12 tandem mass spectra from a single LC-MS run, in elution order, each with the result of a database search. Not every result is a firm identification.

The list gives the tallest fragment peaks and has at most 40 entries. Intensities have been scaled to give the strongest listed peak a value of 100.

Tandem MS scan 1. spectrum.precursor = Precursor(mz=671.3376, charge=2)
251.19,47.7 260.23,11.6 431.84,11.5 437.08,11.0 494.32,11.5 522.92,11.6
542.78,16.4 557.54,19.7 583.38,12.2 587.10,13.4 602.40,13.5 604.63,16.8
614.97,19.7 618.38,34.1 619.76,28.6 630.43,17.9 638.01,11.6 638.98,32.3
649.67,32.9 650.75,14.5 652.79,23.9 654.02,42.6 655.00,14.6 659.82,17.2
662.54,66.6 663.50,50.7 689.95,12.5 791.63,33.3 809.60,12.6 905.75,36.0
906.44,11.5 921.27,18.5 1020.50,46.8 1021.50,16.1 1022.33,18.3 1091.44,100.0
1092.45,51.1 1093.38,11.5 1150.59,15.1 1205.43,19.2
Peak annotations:
* 1091.44 = y11
* 662.54 = p-H2O^2
* 1092.45 = y11 iso1
* 251.19 = b2
* 1020.50 = y10
* 905.75 = y9
* 791.63 = y8
* 619.76 = y6
* 1021.50 = y10 iso1
* 1150.59 = b12-NH3
* 602.40 = y6-NH3
Interpretation: HLADNTATSQGAR (99%)
Error: +12.9 ppm | Explained intensity: 45%

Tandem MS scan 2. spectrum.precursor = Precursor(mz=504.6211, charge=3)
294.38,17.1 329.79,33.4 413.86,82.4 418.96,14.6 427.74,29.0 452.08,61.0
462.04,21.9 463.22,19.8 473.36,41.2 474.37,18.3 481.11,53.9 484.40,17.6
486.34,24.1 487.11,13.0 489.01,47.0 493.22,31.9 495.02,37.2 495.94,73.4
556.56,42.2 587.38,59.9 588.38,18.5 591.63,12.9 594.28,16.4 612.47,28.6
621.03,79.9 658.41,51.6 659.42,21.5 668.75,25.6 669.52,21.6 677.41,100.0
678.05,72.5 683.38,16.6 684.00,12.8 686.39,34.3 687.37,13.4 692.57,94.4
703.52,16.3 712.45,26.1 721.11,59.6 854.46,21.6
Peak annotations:
* 677.41 = y12^2
* 413.86 = y8^2
* 621.03 = y11^2
* 452.08 = y12^3
* 587.38 = y5
* 721.11 = y13^2
* 481.11 = y13^3
* 658.41 = y6
* 556.56 = y10^2
* 473.36 = y4
* 686.39 = b6
* 329.79 = y6^2
* 427.74 = b8^2
* 854.46 = b8
* 659.42 = y6 iso1
* 588.38 = y5 iso1
* 294.38 = y5^2
* 683.38 = b13^2
* 418.96 = b8-H2O^2
* 687.37 = b6 iso1
Interpretation: ASLEREPAANGLRK (99%)
Error: +13.1 ppm | Explained intensity: 57%

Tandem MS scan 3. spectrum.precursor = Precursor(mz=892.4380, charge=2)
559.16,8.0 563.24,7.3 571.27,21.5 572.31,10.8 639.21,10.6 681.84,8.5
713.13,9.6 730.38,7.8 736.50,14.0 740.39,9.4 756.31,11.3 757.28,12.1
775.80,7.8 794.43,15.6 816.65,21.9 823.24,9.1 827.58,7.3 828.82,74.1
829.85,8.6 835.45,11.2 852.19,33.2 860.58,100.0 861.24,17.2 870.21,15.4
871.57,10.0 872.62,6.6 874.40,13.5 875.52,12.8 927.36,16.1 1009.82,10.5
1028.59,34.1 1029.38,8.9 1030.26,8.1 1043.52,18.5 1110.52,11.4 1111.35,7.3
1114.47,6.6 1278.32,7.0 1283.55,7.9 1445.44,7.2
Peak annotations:
* 1028.59 = y10
* 571.27 = y5
* 927.36 = y9
* 870.21 = y8
* 756.31 = b6 or y7
* 572.31 = y5 iso1
* 775.80 = y14-H2O^2
Interpretation: SKM[Oxidation]M[Oxidation]VFTGNANPDLAR (90%)
Error: +12.4 ppm | Explained intensity: 18%

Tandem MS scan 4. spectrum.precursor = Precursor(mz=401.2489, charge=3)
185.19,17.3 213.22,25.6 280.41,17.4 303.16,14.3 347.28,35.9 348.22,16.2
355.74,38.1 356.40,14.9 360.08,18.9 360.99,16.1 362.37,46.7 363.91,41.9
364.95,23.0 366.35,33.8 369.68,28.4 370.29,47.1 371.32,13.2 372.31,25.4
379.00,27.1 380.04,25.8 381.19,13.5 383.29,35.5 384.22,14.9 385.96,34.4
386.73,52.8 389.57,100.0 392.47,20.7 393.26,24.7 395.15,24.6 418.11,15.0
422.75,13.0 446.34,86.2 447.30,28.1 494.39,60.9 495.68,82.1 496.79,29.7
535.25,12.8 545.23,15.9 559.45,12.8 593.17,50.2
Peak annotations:
* 446.34 = y4
* 370.29 = b3
* 347.28 = y3
* 447.30 = y4 iso1
* 379.00 = b7^2
* 280.41 = y5^2
* 371.32 = b3 iso1
* 559.45 = y5
Interpretation: QKIADSLVKLS (95%)
Error: +14.2 ppm | Explained intensity: 21%

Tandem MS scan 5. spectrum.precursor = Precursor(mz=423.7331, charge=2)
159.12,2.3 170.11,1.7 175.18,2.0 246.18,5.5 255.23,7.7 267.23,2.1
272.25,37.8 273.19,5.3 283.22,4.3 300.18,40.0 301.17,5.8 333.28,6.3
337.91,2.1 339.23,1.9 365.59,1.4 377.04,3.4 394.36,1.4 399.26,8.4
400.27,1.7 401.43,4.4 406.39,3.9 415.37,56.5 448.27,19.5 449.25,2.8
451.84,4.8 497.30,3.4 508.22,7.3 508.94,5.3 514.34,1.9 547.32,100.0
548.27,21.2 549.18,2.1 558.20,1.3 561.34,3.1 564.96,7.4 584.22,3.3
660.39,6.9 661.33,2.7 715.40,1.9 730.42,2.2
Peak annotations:
* 547.32 = y5
* 300.18 = b2
* 272.25 = a2
* 548.27 = y5 iso1
* 448.27 = y4
* 399.26 = b3
* 660.39 = y6
* 333.28 = y3
* 246.18 = y2
* 449.25 = y4 iso1
* 661.33 = y6 iso1
* 175.18 = y1
* 514.34 = b4
* 400.27 = b3 iso1
Interpretation: WLVDSAR (99%)
Error: +14.3 ppm | Explained intensity: 64%

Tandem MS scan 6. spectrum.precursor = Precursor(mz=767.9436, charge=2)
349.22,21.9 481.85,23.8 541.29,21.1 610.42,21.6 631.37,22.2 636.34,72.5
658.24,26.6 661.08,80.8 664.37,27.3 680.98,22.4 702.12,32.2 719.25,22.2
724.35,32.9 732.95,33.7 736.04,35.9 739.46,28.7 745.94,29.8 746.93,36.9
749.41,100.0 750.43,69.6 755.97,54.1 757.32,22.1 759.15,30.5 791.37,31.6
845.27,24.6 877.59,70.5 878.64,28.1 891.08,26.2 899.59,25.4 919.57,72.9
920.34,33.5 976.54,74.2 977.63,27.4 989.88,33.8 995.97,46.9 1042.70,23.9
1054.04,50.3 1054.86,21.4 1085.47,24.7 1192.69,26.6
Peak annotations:
* 749.41 = y6
* 661.08 = y11^2
* 976.54 = y8
* 636.34 = y5
* 877.59 = y7
* 759.15 = p-H2O^2
* 878.64 = y7 iso1
* 977.63 = y8 iso1
* 658.24 = b6
* 899.59 = b8
* 680.98 = b12^2
* 610.42 = y10^2
* 541.29 = b5-H2O
Interpretation: TITNEVKLYLQGR (99%)
Error: +13.8 ppm | Explained intensity: 40%

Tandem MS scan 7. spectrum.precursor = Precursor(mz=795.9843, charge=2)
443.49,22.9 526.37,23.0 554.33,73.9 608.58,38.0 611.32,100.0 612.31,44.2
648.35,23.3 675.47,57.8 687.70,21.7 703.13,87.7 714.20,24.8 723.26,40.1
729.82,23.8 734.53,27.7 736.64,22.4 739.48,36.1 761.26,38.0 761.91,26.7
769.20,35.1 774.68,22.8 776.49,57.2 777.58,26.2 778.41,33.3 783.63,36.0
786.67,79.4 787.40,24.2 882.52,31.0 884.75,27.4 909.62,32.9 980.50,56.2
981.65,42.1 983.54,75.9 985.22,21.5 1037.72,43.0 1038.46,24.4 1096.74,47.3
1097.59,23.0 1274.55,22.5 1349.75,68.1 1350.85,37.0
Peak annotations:
* 611.32 = y7
* 786.67 = p-H2O^2
* 983.54 = y10
* 554.33 = y6
* 1349.75 = y14
* 675.47 = y14^2
* 980.50 = b9
* 1096.74 = y11
* 612.31 = y7 iso1
* 1037.72 = b10
* 981.65 = b9 iso1
* 608.58 = b6
* 1350.85 = y14 iso1
* 739.48 = y15^2
* 1097.59 = y11 iso1
Interpretation: LKGPVLC[Carbamidomethyl]LVGPPGVGK (90%)
Error: +13.4 ppm | Explained intensity: 51%

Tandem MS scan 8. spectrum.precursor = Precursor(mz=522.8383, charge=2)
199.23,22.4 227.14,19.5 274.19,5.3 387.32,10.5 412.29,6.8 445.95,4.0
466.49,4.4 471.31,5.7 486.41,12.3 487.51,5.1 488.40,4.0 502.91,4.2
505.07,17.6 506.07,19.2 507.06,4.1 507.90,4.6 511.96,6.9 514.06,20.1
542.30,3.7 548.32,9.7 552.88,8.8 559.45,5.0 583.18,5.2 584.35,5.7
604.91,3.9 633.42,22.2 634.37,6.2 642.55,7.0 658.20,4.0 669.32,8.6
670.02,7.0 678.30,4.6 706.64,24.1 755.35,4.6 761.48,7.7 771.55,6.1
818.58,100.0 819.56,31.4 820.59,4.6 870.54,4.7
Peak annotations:
* 818.58 = y7
* 819.56 = y7 iso1
* 199.23 = a2
* 633.42 = y5
* 514.06 = p-H2O^2
* 227.14 = b2
* 486.41 = y4
* 387.32 = y3
* 761.48 = y6
* 412.29 = b4
* 634.37 = y5 iso1
* 771.55 = b7
* 274.19 = y2
* 487.51 = y4 iso1
* 559.45 = b5
* 870.54 = b8
* 466.49 = y8^2
* 542.30 = b5-NH3
Interpretation: LIGQFVLVR (99%)
Error: +12.3 ppm | Explained intensity: 64%

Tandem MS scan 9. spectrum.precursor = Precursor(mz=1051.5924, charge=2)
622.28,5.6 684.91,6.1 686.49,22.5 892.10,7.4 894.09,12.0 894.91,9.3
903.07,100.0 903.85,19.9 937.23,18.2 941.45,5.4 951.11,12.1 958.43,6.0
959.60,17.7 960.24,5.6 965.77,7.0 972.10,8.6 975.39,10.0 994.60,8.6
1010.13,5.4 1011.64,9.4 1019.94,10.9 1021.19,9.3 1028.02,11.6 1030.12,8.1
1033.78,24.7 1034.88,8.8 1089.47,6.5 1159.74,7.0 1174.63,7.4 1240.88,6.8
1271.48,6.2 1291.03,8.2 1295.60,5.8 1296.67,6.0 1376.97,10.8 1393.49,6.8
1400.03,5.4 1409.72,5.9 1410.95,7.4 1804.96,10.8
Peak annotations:
* 903.07 = y16^2
* 686.49 = y6
* 959.60 = y17^2
* 894.09 = y16-H2O^2
* 1804.96 = y16
* 1174.63 = b11
* 1409.72 = y12
* 1295.60 = y11
Interpretation: AIIPANINHTELEPMIIGR (90%)
Error: +16.6 ppm | Explained intensity: 39%

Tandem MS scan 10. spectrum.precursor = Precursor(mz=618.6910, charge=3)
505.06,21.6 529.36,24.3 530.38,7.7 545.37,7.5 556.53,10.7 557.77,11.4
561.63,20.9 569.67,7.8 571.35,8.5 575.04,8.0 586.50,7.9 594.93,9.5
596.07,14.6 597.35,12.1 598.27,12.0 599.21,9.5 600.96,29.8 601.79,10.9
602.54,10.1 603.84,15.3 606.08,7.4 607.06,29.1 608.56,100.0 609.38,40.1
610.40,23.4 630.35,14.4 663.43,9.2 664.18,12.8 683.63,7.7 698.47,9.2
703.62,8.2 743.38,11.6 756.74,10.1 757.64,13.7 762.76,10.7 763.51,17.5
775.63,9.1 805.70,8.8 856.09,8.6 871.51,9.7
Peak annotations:
* 529.36 = y4
* 630.35 = y5
* 743.38 = y6 or y13^2
* 556.53 = b11^2
* 871.51 = y7
* 663.43 = b13^2
* 530.38 = y4 iso1
Interpretation: ILAAGTTEIIQLTPEQR (90%)
Error: +13.7 ppm | Explained intensity: 14%

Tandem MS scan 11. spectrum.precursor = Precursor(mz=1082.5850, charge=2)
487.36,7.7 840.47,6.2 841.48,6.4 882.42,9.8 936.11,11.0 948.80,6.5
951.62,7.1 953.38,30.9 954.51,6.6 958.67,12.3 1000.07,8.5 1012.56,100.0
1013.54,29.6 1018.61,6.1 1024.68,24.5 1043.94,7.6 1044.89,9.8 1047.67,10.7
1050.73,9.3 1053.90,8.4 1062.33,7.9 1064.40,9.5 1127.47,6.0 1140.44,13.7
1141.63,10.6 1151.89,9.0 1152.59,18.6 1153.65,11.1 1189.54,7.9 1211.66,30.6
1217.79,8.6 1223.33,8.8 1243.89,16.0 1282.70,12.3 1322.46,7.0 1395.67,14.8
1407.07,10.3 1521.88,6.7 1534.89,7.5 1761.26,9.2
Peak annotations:
* 1012.56 = y9
* 953.38 = b10
* 1211.66 = y11
* 1013.54 = y9 iso1
* 1024.68 = b11
* 1152.59 = b12
* 1395.67 = y13
* 1140.44 = y10
* 1282.70 = y12
* 1153.65 = b12 iso1
* 1141.63 = y10 iso1
* 882.42 = b9
* 954.51 = b10 iso1
Interpretation: ELGAEVAVLAAQPNGLNINDR (90%)
Error: +12.5 ppm | Explained intensity: 57%

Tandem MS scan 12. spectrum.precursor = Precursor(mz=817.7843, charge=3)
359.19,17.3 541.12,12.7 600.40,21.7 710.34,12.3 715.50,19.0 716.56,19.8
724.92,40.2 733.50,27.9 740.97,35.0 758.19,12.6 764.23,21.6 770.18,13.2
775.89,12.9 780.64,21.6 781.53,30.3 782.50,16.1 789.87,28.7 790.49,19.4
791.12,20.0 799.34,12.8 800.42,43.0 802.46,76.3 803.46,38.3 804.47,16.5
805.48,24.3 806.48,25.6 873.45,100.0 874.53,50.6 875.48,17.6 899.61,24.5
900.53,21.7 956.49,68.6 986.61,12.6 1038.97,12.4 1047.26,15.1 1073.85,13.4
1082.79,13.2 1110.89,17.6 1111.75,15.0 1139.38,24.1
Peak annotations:
* 873.45 = y8
* 802.46 = y7
* 956.49 = y18^2
* 874.53 = y8 iso1
* 803.46 = y7 iso1
* 740.97 = y21^3
* 789.87 = b16^2
* 733.50 = b15^2
* 806.48 = b9-H2O
* 899.61 = y17^2
* 1139.38 = b23^2
* 600.40 = y5
* 715.50 = y6
* 1110.89 = y21^2
* 359.19 = y3
* 1047.26 = b21^2
* 1082.79 = b22^2
* 541.12 = b6
* 986.61 = y9
Interpretation: SGSPLVIGLGHGENFLASDQLALR (80%) / SGSPLVIGLGHGENFLASDQIALR (10%)

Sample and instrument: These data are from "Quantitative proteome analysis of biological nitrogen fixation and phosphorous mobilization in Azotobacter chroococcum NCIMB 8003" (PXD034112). Recorded for this sample: organism: Azotobacter chroococcum; strain: NCIMB 8003; material: cells. enzyme=trypsin. Recorded with CID fragmentation (instrument: Orbitrap Fusion). Fragment tolerance: 0.5 m/z.